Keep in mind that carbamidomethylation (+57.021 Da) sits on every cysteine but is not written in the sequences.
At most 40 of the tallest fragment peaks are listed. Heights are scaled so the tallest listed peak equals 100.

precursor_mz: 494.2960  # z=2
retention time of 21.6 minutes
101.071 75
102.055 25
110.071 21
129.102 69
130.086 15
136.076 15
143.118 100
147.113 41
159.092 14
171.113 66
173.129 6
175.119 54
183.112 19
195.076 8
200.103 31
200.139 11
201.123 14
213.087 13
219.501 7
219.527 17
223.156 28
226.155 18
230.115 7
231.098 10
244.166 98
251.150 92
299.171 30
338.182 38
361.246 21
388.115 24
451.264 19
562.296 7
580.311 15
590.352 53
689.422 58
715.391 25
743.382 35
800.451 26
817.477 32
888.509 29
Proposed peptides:
1. VAQVTQTLK, very strong, 99%
Modifications: none | Theoretical neutral mass: 986.5760 Da | Mass error: +1.4 ppm | Cleavages seen: 6 of 8 | Protein: Apolipoprotein B-100 (APOB, P04114) | Residues: 279-287 | Observed mass: 986.577 Da
Assignments: {"143.118": "a2", "101.071": "imm Q", "129.102": "y1-H2O", "171.113": "b2", "689.422": "y6", "590.352": "y5", "147.113": "y1", "817.477": "y7", "299.171": "b3", "888.509": "y8", "800.451": "y7-NH3", "361.246": "y3", "130.086": "y1-NH3"}

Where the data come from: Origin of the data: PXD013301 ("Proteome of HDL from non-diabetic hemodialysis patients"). Organism(s): Homo sapiens. The study characterises the protein composition of HDL particles isolated from plasma of non-diabetic hemodialysis patients and compares it with HDL from healthy potential kidney donors. Label-free quantification identifies HDL proteins that are more or less abundant in hemodialysis patients. Experimental condition: material: HDL from plasma; clinical group: hemodialysis, non-diabetic. Proteins were digested with trypsin. The measurements were made on Q Exactive.